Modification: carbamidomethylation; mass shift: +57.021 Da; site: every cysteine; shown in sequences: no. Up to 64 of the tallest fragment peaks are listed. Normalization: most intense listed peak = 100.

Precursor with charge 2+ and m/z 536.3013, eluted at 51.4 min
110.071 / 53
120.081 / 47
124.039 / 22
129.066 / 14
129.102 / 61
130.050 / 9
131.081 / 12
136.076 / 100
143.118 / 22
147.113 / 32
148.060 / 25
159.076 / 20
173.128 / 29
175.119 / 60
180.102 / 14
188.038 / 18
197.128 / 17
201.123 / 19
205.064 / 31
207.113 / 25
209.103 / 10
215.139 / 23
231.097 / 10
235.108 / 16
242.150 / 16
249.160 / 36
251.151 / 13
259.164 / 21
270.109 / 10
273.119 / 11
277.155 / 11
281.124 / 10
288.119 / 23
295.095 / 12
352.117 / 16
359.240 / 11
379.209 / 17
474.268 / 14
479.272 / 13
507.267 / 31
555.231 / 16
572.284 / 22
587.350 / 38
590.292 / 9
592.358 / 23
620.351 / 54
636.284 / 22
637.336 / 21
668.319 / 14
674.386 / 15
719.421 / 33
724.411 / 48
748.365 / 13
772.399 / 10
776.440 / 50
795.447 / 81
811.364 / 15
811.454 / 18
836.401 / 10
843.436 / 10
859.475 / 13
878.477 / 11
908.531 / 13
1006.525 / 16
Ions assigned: 175.119 [y1 +R], 359.240 [y3 +LA], 474.268 [y4 +D], 587.350 [y5 +L], 724.411 [y6 +H], 795.447 [y7 +A], 908.531 [y8 +I], 277.155 [b2 +YI], 249.160 [a2], 110.071 [imm. H], 136.076 [imm. Y]
Possible peptides:
1. YIAHLDLAR 0.99
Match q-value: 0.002 | Observed mass: 1070.588 Da | Order not fixed by the main ion series: L7-A8

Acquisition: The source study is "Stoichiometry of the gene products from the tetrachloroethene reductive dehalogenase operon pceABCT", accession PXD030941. Digestion of the proteins employed trypsin. Instrument | Orbitrap Exploris 480.